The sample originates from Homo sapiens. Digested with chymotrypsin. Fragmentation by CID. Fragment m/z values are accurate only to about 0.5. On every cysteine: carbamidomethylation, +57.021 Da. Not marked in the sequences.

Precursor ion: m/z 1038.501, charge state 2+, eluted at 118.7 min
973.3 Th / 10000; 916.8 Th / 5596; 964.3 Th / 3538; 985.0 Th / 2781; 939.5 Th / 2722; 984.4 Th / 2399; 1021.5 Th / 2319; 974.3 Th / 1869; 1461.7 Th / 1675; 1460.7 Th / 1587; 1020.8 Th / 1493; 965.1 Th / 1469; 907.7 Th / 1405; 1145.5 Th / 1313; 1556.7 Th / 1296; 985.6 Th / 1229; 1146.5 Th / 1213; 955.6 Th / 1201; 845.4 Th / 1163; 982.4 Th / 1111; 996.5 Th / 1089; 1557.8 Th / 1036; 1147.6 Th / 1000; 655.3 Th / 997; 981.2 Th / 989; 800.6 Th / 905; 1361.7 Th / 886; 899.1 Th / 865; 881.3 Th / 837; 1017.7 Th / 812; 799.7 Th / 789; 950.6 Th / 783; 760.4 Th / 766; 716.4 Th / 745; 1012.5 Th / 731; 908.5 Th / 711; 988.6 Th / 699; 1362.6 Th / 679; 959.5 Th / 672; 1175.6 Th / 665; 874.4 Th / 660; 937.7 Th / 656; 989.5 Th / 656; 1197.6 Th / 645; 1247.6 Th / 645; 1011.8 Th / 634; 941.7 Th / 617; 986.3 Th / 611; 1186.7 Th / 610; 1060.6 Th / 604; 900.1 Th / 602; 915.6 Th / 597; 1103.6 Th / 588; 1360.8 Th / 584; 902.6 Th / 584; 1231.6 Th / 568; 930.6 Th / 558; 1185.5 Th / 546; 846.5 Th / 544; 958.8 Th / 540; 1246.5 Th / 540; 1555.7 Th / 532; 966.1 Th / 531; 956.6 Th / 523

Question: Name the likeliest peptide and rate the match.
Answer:
#1 DSRFPLEGASDADVGENALL 99%

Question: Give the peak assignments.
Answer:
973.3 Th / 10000 b9; 916.8 Th / 5596 b18++; 964.3 Th / 3538 ?; 985.0 Th / 2781 ?; 939.5 Th / 2722 ?; 984.4 Th / 2399 ?; 1021.5 Th / 2319 ?; 974.3 Th / 1869 b9 isotope; 1461.7 Th / 1675 b14 isotope; 1460.7 Th / 1587 b14; 1020.8 Th / 1493 ?; 965.1 Th / 1469 ?; 907.7 Th / 1405 ?; 1145.5 Th / 1313 ?; 1556.7 Th / 1296 ?; 985.6 Th / 1229 ?; 1146.5 Th / 1213 ?; 955.6 Th / 1201 b9-H2O; 845.4 Th / 1163 b7; 982.4 Th / 1111 ?; 996.5 Th / 1089 ?; 1557.8 Th / 1036 ?; 1147.6 Th / 1000 ?; 655.3 Th / 997 ?; 981.2 Th / 989 y19++; 800.6 Th / 905 ?; 1361.7 Th / 886 b13; 899.1 Th / 865 ?; 881.3 Th / 837 ?; 1017.7 Th / 812 ?; 799.7 Th / 789 ?; 950.6 Th / 783 ?; 760.4 Th / 766 ?; 716.4 Th / 745 b6; 1012.5 Th / 731 ?; 908.5 Th / 711 ?; 988.6 Th / 699 ?; 1362.6 Th / 679 b13 isotope; 959.5 Th / 672 ?; 1175.6 Th / 665 b11; 874.4 Th / 660 a8; 937.7 Th / 656 ?; 989.5 Th / 656 ?; 1197.6 Th / 645 ?; 1247.6 Th / 645 ?; 1011.8 Th / 634 ?; 941.7 Th / 617 ?; 986.3 Th / 611 ?; 1186.7 Th / 610 ?; 1060.6 Th / 604 b10; 900.1 Th / 602 ?; 915.6 Th / 597 ?; 1103.6 Th / 588 y11; 1360.8 Th / 584 y14; 902.6 Th / 584 b8; 1231.6 Th / 568 y13; 930.6 Th / 558 ?; 1185.5 Th / 546 ?; 846.5 Th / 544 b7 isotope; 958.8 Th / 540 ?; 1246.5 Th / 540 b12; 1555.7 Th / 532 ?; 966.1 Th / 531 ?; 956.6 Th / 523 ?